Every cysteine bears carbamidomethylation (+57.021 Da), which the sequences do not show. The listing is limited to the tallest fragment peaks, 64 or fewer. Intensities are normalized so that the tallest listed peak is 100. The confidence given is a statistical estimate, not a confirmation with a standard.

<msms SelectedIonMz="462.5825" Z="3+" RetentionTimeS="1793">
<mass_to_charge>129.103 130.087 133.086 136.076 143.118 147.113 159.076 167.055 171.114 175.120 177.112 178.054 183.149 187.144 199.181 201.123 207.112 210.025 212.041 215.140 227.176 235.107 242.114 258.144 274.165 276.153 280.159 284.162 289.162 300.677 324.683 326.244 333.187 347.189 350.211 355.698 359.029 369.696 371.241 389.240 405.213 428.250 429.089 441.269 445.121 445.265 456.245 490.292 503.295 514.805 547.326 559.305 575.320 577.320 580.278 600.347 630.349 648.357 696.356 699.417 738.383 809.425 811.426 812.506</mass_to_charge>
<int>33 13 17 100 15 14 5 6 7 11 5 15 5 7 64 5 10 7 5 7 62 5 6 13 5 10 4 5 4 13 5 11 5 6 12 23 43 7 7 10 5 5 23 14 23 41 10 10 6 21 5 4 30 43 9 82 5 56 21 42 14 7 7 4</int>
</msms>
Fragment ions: immonium Y 136.076, y6 648.357, y5 577.320, y1-H2O 129.103, b5 575.320, b6 738.383, y1 147.113, y1-NH3 130.087, y2-H2O 258.144, y2 276.153, y3 389.240, y4 490.292, b7 809.425, y7 811.426, b6++ 369.696, y6-H2O 630.349, internal KADL 428.250, a5 547.326, y6++ 324.683, b7++ 405.213, y5++ 289.162, y5-H2O++ 280.159, y5-H2O 559.305
Interpretation: FKADLYASTLEK (0.99)
Mods: none
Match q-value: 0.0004
Protein: 60S acidic ribosomal protein P1 beta (rplp1B, Q54JK3)
Residues: 37-48
Protein's organism: Dictyostelium discoideum

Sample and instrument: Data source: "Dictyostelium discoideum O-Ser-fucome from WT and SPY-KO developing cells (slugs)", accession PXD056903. Biological source: Dictyostelium discoideum. Recorded for this sample: strain: AX3; genotype: wild type; treatment: immunoprecipitation with anti-O-Ser-fucose antibody; extract: anti-FOS immunoprecipitate. Peptides were generated by digestion with trypsin. MS2 spectra: HCD, acquired on Q Exactive Plus.